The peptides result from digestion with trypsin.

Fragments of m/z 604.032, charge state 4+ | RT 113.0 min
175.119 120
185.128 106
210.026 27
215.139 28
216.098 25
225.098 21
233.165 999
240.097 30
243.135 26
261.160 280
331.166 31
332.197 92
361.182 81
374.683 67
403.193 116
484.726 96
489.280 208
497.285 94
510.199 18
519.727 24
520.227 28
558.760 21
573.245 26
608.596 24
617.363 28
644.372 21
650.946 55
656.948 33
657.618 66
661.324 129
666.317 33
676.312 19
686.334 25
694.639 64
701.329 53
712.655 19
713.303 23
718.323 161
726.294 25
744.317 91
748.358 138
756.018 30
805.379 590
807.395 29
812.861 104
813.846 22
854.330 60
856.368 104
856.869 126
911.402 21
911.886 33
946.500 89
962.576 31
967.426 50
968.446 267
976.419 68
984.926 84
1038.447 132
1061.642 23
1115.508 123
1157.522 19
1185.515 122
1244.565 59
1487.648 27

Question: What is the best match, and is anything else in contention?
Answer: {"FLALEQSHNEEFYGSGDKGER": "99%"}

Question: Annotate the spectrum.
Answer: 175.12 = y1, 361.18 = y3, 489.28 = y4, 661.32 = y6, 331.17 = y6++, 748.36 = y7, 374.68 = y7++, 805.38 = y8, 403.19 = y8++, 968.45 = y9, 484.73 = y9++, 1115.51 = y10, 1244.57 = y11, 1487.65 = y13, 744.32 = y13++, 812.86 = y14++, 856.37 = y15++, 984.93 = y17++, 656.95 = y17+++, 694.64 = y18+++, 718.32 = y19+++, 756.02 = y20+++, 261.16 = b2, 332.20 = b3, 911.40 = y16-H2O++, 911.89 = y16-NH3++, 976.42 = y17-NH3++, 233.17 = a2, 185.13 = internal LA, 215.14 = internal LE-CO, 216.10 = internal QS, 225.10 = internal SH, 243.14 = internal LE, 856.87 = y15++ M+1

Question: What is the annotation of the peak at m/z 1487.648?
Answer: The peak at m/z 1487.648 is the ion y13, which here means the last 13 residues (NEEFYGSGDKGER), charge 1+.

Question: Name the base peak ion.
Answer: You are looking at a2 at m/z 233.165, which corresponds to the first 2 residues (FL), charge 1+, minus CO.

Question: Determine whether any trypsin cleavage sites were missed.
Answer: 1 missed, following K18.

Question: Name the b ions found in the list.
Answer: b2 and b3.